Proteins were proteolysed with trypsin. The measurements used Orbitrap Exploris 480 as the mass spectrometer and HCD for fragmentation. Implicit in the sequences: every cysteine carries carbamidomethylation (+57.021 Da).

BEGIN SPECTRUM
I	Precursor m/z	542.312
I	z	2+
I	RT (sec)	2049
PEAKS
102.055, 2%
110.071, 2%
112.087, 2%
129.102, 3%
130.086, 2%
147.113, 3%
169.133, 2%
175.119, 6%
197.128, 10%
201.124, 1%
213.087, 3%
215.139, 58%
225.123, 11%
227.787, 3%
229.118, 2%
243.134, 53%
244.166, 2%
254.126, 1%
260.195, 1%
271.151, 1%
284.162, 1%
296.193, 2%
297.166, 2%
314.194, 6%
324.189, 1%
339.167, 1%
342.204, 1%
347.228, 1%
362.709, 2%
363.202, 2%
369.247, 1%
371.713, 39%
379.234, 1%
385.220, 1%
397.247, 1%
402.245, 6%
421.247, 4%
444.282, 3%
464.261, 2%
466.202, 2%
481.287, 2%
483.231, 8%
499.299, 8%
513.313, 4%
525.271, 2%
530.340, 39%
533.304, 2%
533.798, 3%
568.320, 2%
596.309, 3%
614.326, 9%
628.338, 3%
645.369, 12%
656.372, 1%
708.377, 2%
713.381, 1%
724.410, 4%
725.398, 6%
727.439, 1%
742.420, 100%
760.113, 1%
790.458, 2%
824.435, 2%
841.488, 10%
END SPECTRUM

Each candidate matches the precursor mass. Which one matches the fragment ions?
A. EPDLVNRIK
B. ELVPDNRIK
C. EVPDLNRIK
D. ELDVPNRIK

ELVPDNRIK, option B.

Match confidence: confident
Ion assignments: 102.055: a1 | 112.087: R-NH3 immonium | 129.102: y1-H2O | 130.086: y1-NH3 | 147.113: y1 | 169.133: VP-CO internal | 197.128: VP internal | 213.087: PD internal | 215.139: a2 | 225.123: b2-H2O | 243.134: b2 | 260.195: y2 | 271.151: NR internal | 324.189: b3-H2O | 342.204: b3 | 362.709: y6-H2O++ | 363.202: y6-NH3++ | 371.713: y6++ | 421.247: y7++ | 483.231: PDNR internal | 513.313: y4-NH3 | 530.340: y4 | 533.304: p-H2O++ | 533.798: p-NH3++ | 628.338: y5-NH3 | 645.369: y5 | 724.410: y6-H2O | 725.398: y6-NH3 | 742.420: y6 | 841.488: y7